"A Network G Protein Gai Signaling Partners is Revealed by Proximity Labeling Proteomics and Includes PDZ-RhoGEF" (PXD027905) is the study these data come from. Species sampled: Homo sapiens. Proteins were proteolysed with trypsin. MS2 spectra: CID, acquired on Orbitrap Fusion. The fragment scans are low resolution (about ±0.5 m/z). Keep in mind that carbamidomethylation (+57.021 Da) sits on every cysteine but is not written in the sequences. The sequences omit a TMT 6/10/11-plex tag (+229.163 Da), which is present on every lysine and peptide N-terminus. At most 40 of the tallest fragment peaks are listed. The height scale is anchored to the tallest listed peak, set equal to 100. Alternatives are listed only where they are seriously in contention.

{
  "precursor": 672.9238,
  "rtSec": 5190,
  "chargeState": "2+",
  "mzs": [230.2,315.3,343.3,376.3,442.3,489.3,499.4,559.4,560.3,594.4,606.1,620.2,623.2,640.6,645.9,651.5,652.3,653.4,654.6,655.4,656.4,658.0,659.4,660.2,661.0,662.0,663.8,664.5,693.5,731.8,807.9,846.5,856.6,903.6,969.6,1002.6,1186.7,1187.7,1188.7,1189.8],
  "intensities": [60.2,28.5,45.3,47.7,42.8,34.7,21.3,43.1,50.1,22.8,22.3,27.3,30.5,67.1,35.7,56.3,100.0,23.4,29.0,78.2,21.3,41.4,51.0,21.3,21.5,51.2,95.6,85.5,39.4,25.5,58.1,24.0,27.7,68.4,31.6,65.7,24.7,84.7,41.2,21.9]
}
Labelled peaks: 315.3 a1, 343.3 b1, 376.3 y1, 442.3 b2, 489.3 y2, 499.4 b3, 652.3 y3, 653.4 y3 M+1, 663.8 parent-H2O 2+, 693.5 b5, 846.5 y5, 856.6 b6, 903.6 y6, 969.6 b7, 1002.6 y7
Putative peptide: IVGGHYLK [99%]
Formula: C58[13C]8H107N13[15N]2O14
Precursor error: -0.0 ppm
Protein match: Ras GTPase-activating protein 2 (RASA2, Q15283)
Protein positions: 412-419
Protein's organism: Homo sapiens
Precursor neutral mass: 1343.833 Da
Order not fixed by the main ion series: G4-H5